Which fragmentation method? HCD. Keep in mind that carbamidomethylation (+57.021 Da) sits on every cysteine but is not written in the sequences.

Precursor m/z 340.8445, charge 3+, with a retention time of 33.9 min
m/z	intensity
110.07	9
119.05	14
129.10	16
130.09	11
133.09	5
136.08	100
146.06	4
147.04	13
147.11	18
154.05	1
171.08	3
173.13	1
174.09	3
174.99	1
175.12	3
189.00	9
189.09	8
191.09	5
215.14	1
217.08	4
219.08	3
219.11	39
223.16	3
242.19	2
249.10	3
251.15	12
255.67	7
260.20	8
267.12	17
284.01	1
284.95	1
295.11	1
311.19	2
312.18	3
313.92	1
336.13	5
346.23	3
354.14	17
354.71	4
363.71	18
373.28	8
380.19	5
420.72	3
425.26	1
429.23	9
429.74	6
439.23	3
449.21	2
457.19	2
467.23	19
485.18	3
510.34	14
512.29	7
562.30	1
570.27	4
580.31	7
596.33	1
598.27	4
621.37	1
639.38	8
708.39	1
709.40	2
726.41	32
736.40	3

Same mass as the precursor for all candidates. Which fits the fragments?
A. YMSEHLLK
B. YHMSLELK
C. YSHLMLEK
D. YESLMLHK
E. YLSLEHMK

Chosen: A (YMSEHLLK).

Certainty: 99%
Peak identities: 110.07 = imm(H), 129.10 = y1-H2O, 130.09 = y1-NH3, 136.08 = imm(Y), 147.11 = y1, 189.09 = internal-SE-CO, 191.09 = internal-MS-CO, 217.08 = internal-SE, 219.08 = internal-MS, 223.16 = internal-HL-CO, 242.19 = y2-H2O, 251.15 = internal-HL, 255.67 = y4(2+), 260.20 = y2, 267.12 = a2, 295.11 = b2, 311.19 = y5-H2O(2+), 336.13 = internal-SEH-H2O, 354.14 = internal-SEH, 354.71 = y6-H2O(2+), 363.71 = y6(2+), 373.28 = y3, 380.19 = internal-EHL, 420.72 = y7-NH3(2+), 429.23 = y7(2+), 467.23 = internal-SEHL, 485.18 = internal-MSEH, 510.34 = y4, 621.37 = y5-H2O, 639.38 = y5, 726.41 = y6